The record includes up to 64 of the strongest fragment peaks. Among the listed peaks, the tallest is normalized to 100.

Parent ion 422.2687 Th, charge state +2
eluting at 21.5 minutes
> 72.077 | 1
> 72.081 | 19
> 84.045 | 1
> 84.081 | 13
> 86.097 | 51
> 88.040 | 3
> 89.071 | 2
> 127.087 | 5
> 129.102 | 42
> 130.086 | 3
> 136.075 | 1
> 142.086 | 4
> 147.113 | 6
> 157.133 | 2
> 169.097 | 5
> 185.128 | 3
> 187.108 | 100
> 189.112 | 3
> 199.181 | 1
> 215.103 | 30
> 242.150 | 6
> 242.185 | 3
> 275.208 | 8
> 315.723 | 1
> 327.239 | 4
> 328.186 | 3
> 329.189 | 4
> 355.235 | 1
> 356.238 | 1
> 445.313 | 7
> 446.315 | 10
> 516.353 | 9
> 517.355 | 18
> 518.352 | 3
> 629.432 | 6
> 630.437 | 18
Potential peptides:
1) DVLAGLKK - confident
Modifications: none | Elemental formula: C38H70N10O11 | Calculated monoisotopic mass: 842.5226 Da | Share of listed intensity explained: 80% | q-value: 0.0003 | Residues the ladder does not order: D1-V2, G5-L6
Matched peaks:
187.108 a(2)+
86.097 Imm-L/I
129.102 y(1)-H2O+
215.103 b(2)+
72.081 Imm-V
84.081 Imm-K-NH3
516.353 y(5)+
275.208 y(2)+
445.313 y(4)+
147.113 y(1)+
242.150 int LAG
629.432 y(6)+
185.128 int LA
88.040 a(1)+
242.185 int LK
328.186 b(3)+
130.086 y(1)-NH3+
157.133 int LA-CO
356.238 y(7)-NH3++
355.235 int LAGL

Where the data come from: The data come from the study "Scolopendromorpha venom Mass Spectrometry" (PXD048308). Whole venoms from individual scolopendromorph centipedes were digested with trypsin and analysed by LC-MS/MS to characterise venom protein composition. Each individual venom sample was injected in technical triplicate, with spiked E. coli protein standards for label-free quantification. Recorded for this sample: organism: Hemiscolopendra marginata; material: whole venom; extract: tryptic digest with spiked E. coli protein standards. Proteins were digested with trypsin. Mass spectrometer used: Q Exactive HF.